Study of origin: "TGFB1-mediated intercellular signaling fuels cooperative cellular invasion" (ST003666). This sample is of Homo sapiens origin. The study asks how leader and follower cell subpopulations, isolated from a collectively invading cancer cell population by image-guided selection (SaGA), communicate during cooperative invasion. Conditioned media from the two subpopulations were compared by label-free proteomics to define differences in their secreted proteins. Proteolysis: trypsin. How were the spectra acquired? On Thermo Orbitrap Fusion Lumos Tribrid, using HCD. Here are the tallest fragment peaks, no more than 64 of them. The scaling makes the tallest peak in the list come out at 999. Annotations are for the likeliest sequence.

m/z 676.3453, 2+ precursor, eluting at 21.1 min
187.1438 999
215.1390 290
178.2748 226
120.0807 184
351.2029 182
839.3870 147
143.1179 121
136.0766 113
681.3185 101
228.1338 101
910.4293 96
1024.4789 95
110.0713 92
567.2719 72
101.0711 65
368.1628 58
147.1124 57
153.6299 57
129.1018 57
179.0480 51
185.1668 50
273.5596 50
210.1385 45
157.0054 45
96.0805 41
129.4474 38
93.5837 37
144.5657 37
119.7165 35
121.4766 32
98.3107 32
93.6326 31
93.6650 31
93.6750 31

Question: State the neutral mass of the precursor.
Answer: First m/z − 1.00728, then × 2: 1350.676 Da.

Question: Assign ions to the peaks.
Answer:
m/z 147.1124: y1 +K
m/z 351.2029: y3 +GF
m/z 567.2719: y5 +TD
m/z 681.3185: y6 +N
m/z 839.3870: y8 +GT
m/z 910.4293: y9 +A
m/z 1024.4789: y10 +N
m/z 215.1390: b2 +TI
m/z 129.1018: y1-H2O
m/z 187.1438: a2
m/z 228.1338: internal LN
m/z 120.0807: Imm-F

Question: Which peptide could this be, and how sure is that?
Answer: TILNAGTNTDGFK
Probability: 99%

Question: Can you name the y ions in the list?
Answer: y1, y3, y5, y6, y8, y9 and y10.